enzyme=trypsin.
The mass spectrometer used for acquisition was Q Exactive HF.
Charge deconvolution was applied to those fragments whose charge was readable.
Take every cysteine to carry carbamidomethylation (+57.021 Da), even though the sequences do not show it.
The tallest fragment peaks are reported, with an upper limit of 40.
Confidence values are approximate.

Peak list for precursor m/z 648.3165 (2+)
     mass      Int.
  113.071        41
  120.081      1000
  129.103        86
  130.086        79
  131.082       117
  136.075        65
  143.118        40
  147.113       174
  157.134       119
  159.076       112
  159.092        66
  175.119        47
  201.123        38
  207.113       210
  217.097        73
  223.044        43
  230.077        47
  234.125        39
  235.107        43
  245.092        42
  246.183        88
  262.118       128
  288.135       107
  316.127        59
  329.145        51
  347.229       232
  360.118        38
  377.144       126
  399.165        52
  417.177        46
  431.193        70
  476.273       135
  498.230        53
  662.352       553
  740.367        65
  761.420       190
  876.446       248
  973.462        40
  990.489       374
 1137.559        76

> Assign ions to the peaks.
147.11 (y1) | 246.18 (y2) | 347.23 (y3) | 476.27 (y4) | 662.35 (y5) | 761.42 (y6) | 876.45 (y7) | 990.49 (y8) | 1137.56 (y9) | 159.08 (b2) | 129.10 (y1-18) | 130.09 (y1-17) | 973.46 (y8-17) | 288.14 (b3-18) | 131.08 (a2) | 201.12 (TV internal) | 207.11 (SF-28 internal) | 217.10 (SF-18 internal) | 230.08 (ND internal) | 234.13 (FN-28 internal) | 235.11 (SF internal) | 262.12 (FN internal) | 316.13 (WE internal) | 329.15 (NDV internal) | 377.14 (FND internal) | 399.17 (WET-18 internal) | 417.18 (WET internal) | 120.08 (immonium F) | 159.09 (immonium W)

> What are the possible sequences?
1) ASFNDVWETVK - 0.99

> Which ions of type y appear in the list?
y1, y2, y3, y4, y5, y6, y7, y8 and y9.

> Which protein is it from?
DUF2433 domain-containing protein (BJF96_g2724, A0AA44WQA3), residues 295 to 305.